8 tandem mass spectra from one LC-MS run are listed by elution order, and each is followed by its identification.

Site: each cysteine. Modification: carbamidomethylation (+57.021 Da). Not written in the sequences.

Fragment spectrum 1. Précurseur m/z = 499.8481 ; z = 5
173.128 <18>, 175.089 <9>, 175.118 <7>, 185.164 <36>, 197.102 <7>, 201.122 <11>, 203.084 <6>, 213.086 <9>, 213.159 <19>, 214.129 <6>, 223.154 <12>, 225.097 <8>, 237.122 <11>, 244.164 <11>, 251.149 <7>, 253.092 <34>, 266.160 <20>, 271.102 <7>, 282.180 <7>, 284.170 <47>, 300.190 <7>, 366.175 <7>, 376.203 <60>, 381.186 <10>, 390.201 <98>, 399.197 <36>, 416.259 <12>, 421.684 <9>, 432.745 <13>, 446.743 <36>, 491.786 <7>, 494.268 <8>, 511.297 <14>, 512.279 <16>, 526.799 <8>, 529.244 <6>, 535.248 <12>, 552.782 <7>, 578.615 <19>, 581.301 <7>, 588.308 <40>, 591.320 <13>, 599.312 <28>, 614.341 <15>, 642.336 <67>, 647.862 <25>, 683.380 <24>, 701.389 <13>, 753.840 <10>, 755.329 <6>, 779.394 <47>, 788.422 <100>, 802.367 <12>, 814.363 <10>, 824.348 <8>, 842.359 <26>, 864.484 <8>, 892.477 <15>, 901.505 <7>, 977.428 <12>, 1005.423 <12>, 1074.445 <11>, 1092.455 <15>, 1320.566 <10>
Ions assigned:
y2 +HK: 284.170
y3 +D: 399.197
y4 +I: 512.279
y5 +S: 599.312
y12++: 753.840
y13++ +P: 802.367
y13+++: 535.248
b2 +GR: 214.129
b5 +PVT: 511.297
b6 +M: 642.336
b7 +H: 779.394
b7++: 390.201
b8 +I: 892.477
b8++: 446.743
b10++ +PD: 552.782
b15+++: 578.615
y2-H2O: 266.160
y3-H2O: 381.186
y5-H2O: 581.301
b2-NH3: 197.102
b5-NH3: 494.268
a6: 614.341
a8: 864.484
internal VT-CO: 173.128
internal VT: 201.122
internal PD: 213.086
internal HI-CO: 223.154
internal DH-CO: 225.097
internal HI: 251.149
internal DH: 253.092
internal IDH: 366.175
internal PDEQRE: 755.329
What it could be:
  GRPVTMHIPDEQRESYSIDHK [0.99]
Order not shown by the fragments: G1-R2, P3-T5, E11-S15, H20-K21

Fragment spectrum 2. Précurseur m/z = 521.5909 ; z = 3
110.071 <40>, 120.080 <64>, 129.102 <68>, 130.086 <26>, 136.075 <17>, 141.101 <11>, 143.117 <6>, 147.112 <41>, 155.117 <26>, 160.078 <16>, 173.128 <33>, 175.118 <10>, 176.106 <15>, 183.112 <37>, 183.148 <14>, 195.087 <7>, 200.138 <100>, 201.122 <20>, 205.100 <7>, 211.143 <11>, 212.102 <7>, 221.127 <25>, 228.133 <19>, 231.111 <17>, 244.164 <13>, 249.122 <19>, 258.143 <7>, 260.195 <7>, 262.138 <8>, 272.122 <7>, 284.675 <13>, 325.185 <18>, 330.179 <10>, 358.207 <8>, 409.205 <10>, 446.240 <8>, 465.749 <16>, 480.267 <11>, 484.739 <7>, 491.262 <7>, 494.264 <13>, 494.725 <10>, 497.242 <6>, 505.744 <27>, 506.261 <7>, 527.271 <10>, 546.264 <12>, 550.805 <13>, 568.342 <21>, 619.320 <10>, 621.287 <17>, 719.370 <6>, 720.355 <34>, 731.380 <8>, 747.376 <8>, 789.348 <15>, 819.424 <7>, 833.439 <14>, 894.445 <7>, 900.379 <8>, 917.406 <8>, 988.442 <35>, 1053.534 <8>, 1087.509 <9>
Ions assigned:
y1 +K: 147.112
y2 +D: 262.138
y3 +F: 409.205
y4 +H: 546.264
y6 +NE: 789.348
y7 +Q: 917.406
y8 +A: 988.442
y8++: 494.725
y9 +V: 1087.509
b2 +NL: 228.133
y1-H2O: 129.102
y1-NH3: 130.086
y7-NH3: 900.379
a2: 200.138
immonium H: 110.071
immonium F: 120.080
What it could be:
  NLFTVAQNEHFDK [0.99]
Order not shown by the fragments: N1-L2, F3-T4, N8-E9

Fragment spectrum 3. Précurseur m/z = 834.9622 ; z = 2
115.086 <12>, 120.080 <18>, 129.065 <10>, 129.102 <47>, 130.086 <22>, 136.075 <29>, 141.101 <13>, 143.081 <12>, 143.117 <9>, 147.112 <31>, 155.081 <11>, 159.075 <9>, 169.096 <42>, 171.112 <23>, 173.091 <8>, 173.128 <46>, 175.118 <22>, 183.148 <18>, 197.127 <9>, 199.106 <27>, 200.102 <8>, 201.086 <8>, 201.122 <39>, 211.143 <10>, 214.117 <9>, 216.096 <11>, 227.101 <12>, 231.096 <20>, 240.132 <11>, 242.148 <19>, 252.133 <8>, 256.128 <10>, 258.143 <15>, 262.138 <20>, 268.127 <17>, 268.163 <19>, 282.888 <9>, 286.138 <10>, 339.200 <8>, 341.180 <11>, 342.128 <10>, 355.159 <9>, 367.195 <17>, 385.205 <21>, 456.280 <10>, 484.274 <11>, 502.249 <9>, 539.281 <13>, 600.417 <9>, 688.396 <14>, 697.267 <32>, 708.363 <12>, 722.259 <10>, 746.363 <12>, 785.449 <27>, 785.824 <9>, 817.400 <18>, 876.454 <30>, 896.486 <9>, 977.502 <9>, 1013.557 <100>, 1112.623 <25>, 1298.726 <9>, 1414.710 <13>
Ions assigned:
y1 +K: 147.112
y6: 688.396
y9 +PEV: 1013.557
y10 +V: 1112.623
y12 +SV: 1298.726
b2 +TA: 173.091
y1-H2O: 129.102
y1-NH3: 130.086
y4-NH3: 456.280
b2-H2O: 155.081
b3-H2O: 252.133
b6-H2O: 539.281
a3: 242.148
internal PTS-H2O: 268.127
internal PTS: 286.138
internal PTSV: 385.205
internal PTSVV: 484.274
What it could be:
  TAPTSVVPEVSQVNLK [0.90]
Order not shown by the fragments: T1-A2, P3-T4, S5-V6, P8-V10, S11-L15
Probably co-isolated: HCDNGLPEDCTVQTPAFTDAVR (3+, m/z 835.04): y1 175.118, b6 697.267, y6 708.363, y8 876.454, y9 977.502

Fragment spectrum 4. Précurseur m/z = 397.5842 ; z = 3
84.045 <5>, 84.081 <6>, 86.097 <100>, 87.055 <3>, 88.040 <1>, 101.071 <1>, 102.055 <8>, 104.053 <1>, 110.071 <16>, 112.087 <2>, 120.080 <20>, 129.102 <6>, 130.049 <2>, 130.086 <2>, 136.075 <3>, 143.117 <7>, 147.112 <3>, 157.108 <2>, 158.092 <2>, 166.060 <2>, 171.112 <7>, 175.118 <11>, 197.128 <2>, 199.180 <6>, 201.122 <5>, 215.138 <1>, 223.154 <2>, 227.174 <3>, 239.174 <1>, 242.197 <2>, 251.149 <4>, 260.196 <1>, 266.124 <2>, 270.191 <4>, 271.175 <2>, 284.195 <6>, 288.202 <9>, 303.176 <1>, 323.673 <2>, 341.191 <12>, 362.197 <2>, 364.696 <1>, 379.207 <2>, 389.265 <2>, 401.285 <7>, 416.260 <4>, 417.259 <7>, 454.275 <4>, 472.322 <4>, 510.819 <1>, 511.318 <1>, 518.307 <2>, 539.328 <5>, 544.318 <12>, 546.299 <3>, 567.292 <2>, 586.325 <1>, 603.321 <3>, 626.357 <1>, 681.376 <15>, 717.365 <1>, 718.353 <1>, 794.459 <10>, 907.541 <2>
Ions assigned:
y1 +R: 175.118
y2 +Q: 303.176
y3 +L: 416.260
y4 +Q: 544.318
y5 +H: 681.376
y5++: 341.191
y6 +L: 794.459
y7 +I: 907.541
y7++: 454.275
y8++ +L: 510.819
y9++ +G: 539.328
b2 +LG: 171.112
b3 +L: 284.195
y1-H2O: 157.108
y1-NH3: 158.092
a2: 143.117
internal LI-CO: 199.180
internal LH-CO: 223.154
internal LI: 227.174
internal LH: 251.149
internal HQ: 266.124
internal LHQ: 379.207
immonium Q-NH3: 84.045
immonium L/I: 86.097
immonium Q: 101.071
immonium H: 110.071
immonium R-NH3: 112.087
y8++ isotope: 511.318
What it could be:
  LGLILHQLQR [0.99]
Order not shown by the fragments: none

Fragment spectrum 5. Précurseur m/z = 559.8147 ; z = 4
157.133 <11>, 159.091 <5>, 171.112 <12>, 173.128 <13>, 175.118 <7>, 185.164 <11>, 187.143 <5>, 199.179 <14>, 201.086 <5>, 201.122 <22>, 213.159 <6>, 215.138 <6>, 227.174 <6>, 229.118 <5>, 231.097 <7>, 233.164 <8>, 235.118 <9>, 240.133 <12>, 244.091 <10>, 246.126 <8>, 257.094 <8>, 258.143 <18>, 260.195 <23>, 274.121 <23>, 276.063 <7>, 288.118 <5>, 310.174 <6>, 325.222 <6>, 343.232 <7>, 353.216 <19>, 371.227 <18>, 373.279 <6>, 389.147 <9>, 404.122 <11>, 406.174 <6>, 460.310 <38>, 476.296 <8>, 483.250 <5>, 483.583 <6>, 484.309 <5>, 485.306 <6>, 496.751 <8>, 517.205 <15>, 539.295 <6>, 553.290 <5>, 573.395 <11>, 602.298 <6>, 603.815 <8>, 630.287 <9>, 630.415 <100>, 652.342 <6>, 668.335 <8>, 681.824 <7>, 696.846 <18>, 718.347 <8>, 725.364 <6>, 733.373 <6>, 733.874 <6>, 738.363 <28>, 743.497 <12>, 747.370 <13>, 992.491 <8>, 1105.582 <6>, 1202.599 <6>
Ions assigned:
y2 +IK: 260.195
y3 +L: 373.279
y3++: 187.143
y4 +S: 460.310
y5 +I: 573.395
y6 +G: 630.415
y7 +I: 743.497
b2 +LC: 274.121
b3 +D: 389.147
b4 +Q: 517.205
b5 +I: 630.287
b8 +KPH: 992.491
b8++: 496.751
b9 +I: 1105.582
b9++: 553.290
b10++ +T: 603.815
b11++ +E: 668.335
b12++ +G: 696.846
b13++ +T: 747.370
b13-H2O++: 738.363
a2: 246.126
internal IG: 171.112
internal IS-CO: 173.128
internal LI-CO: 199.179
internal IS: 201.122
internal IT: 215.138
internal LI: 227.174
internal TE: 231.097
internal PH: 235.118
internal GIS-H2O: 240.133
internal DQ: 244.091
internal GIS: 258.143
internal CD: 276.063
internal TEG: 288.118
internal IGIS: 371.227
internal CDQ: 404.122
internal IKPH: 476.296
What it could be:
  LCDQIKPHITEGTIGISLIK [0.99]
Order not shown by the fragments: L1-C2, K6-H8, I19-K20

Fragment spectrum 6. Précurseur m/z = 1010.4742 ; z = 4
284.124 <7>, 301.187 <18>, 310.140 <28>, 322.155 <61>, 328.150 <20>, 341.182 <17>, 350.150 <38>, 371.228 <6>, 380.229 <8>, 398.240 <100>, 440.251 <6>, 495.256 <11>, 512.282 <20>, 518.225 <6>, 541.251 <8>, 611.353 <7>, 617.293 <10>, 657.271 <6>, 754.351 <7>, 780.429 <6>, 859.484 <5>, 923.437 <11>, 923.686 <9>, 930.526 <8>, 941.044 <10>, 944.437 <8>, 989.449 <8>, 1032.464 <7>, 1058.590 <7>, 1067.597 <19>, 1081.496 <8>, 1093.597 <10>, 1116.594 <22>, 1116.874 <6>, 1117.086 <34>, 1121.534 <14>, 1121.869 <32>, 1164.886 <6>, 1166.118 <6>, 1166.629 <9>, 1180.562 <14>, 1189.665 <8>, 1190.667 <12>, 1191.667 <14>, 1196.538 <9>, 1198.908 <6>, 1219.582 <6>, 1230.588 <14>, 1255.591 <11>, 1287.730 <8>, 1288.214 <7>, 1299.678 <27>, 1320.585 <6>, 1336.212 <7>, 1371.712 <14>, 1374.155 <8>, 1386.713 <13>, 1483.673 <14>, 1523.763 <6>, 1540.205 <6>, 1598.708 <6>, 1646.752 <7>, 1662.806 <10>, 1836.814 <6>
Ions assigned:
y3 +PGK: 301.187
y4 +P: 398.240
y5 +N: 512.282
y6 +V: 611.353
y12: 1299.678
y13 +S: 1386.713
y14 +H: 1523.763
y22++: 1255.591
y30+++: 1121.534
y33+++ +PTE: 1230.588
b2 +YW: 350.150
y4-H2O: 380.229
y5-NH3: 495.256
b25-H2O++: 1483.673
a2: 322.155
internal EPG: 284.124
internal PTE-H2O: 310.140
internal PTE: 328.150
internal PGEYA: 518.225
internal PGEYAV: 617.293
y30+++ isotope: 1121.869
What it could be:
  YWPTEPGEYAVHVLCNNEDIQHSPFMAEIVNPPGK [0.90]
Order not shown by the fragments: Y1-W2, P3-E5, P6-V13, L14-Q21, P24-I29, P33-K35

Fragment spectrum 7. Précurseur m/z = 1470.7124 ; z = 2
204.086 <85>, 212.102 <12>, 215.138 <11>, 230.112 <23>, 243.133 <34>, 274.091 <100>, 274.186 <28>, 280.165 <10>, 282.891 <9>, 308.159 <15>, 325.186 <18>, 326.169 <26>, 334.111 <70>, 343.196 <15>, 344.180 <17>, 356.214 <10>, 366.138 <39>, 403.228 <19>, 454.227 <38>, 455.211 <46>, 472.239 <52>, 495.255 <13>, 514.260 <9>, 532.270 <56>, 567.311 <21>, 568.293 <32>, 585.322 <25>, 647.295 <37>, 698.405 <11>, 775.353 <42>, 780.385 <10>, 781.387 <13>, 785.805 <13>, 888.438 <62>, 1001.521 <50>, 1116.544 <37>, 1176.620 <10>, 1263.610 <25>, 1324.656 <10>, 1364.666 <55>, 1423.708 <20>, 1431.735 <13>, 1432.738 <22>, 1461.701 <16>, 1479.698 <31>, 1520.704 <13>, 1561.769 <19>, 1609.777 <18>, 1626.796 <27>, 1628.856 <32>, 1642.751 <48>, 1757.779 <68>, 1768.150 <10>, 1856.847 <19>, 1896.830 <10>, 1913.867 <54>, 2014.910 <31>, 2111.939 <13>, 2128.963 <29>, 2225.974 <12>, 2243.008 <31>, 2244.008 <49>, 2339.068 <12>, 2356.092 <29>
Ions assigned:
y2 +VR: 274.186
y3 +E: 403.228
y4 +E: 532.270
y5 +D: 647.295
y6 +Q: 775.353
y7 +L: 888.438
y8 +I: 1001.521
y9 +D: 1116.544
y10 +F: 1263.610
y11 +T: 1364.666
y12 +D: 1479.698
y13 +Y: 1642.751
y14 +D: 1757.779
y15 +V: 1856.847
y16 +G: 1913.867
y17 +T: 2014.910
y18 +N: 2128.963
y19 +N: 2243.008
y20 +L: 2356.092
b2 +QT: 230.112
b3 +L: 343.196
b4 +E: 472.239
b5 +I: 585.322
b6 +L: 698.405
y4-H2O: 514.260
y16-NH3: 1896.830
y18-NH3: 2111.939
y19-NH3: 2225.974
y20-NH3: 2339.068
b2-H2O: 212.102
b3-H2O: 325.186
b3-NH3: 326.169
b4-H2O: 454.227
b4-NH3: 455.211
b5-H2O: 567.311
b5-NH3: 568.293
internal TL: 215.138
internal LE: 243.133
internal TLE: 344.180
internal LEI: 356.214
y19 isotope: 2244.008
What it could be:
  QTLEILNNTGVDYDTFDILQDEEVR [0.99]
Order not shown by the fragments: Q1-T2, V24-R25

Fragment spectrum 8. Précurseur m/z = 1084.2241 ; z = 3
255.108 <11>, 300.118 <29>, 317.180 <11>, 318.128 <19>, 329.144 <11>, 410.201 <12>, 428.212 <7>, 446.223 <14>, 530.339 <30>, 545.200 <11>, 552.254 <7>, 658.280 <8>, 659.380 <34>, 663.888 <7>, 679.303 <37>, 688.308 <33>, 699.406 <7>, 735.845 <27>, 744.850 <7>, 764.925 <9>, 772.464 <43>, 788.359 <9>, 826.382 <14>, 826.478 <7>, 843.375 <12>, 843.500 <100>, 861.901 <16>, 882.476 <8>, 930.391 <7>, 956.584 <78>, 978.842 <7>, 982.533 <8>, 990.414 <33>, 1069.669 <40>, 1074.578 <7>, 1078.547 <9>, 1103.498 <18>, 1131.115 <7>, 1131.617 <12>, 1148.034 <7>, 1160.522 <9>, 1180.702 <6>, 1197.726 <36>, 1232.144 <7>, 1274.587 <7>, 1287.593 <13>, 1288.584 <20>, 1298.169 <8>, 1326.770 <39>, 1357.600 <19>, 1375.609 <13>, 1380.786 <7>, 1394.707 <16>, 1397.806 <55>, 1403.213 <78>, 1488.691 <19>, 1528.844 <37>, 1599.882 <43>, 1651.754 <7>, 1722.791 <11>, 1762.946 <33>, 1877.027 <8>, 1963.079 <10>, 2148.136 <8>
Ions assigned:
y4: 530.339
y5 +E: 659.380
y6 +L: 772.464
y7 +A: 843.500
y8 +I: 956.584
y9 +L: 1069.669
y10 +Q: 1197.726
y11 +E: 1326.770
y11++: 663.888
y12 +A: 1397.806
y12++: 699.406
y13 +M: 1528.844
y13++: 764.925
y14 +A: 1599.882
y15 +Y: 1762.946
y19: 2148.136
y19++: 1074.578
y20++ +L: 1131.115
y22++ +SD: 1232.144
y25++ +PNM: 1403.213
b3 +[+42.0106]-STS: 318.128
b4 +K: 446.223
b7 +PNM: 788.359
b9 +SD: 990.414
b10 +L: 1103.498
b10++: 552.254
b11 +G: 1160.522
b12 +Q: 1288.584
b13 +S: 1375.609
b13++: 688.308
b14 +L: 1488.691
b14++: 744.850
b15 +Y: 1651.754
b15++: 826.382
b16 +A: 1722.791
b16++: 861.901
b21++: 1148.034
y7-NH3: 826.478
y10-NH3: 1180.702
y12-NH3: 1380.786
y25-NH3++: 1394.707
b3-H2O: 300.118
b4-H2O: 428.212
b13-H2O: 1357.600
b13-H2O++: 679.303
b14-H2O++: 735.845
precursor-NH3+++: 1078.547
internal TSK: 317.180
internal AEQ: 329.144
internal PNMSD: 545.200
internal PNMSDL: 658.280
y20++ isotope: 1131.617
What it could be:
  [+42.0106]-STSKPNMSDLGQSLYAMAEQLIALENRLK [0.99]
Order not shown by the fragments: S1-S3, P5-M7, S8-D9, N26-K29

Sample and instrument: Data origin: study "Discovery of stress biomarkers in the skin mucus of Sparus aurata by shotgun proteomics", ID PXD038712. Organism(s): Sparus aurata. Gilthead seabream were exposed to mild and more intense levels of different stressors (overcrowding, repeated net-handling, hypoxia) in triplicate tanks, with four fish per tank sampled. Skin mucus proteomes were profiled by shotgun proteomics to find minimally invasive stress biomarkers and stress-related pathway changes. Skin mucus diluted, solubilised with DTT/EDTA buffer, cleaned up with a 2D clean-up kit, SP3 preparation, trypsin/LysC digestion; nanoLC C18 (50 cm) on Q Exactive, positive DDA top-10 HCD. Digestion of the proteins employed trypsin. Acquisition instrument: Q Exactive.